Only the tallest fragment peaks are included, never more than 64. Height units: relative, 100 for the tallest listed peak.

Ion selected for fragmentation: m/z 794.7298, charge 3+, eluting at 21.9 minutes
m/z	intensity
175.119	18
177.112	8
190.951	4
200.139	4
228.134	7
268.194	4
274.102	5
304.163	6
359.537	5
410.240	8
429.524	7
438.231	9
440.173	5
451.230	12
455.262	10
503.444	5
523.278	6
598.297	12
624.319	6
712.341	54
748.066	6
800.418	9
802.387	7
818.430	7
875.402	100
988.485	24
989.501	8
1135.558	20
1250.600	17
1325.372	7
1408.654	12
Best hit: VGANLVTYGVGTDFLYNFFER
Estimated confidence: 99%
PTMs: none
Monoisotopic mass: 2381.1692 Da
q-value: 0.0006
Observed mass: 2381.168 Da
Residues whose order the peaks leave open: V1-A3, N4-L5, V6-V10, G11-D13
Annotation: y1 at 175.119, y2 at 304.163, y3 at 451.230, y4 at 598.297, y5 at 712.341, y6 at 875.402, y7 at 988.485, y8 at 1135.558, y11 at 1408.654, b3 at 228.134, b5 at 455.262, b5-NH3 at 438.231, a3 at 200.139, internal-GTD at 274.102, y7 M+1 at 989.501

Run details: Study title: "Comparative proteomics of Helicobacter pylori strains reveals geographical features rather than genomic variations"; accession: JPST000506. Recorded for this sample: organism: Helicobacter pylori. Digest: trypsin.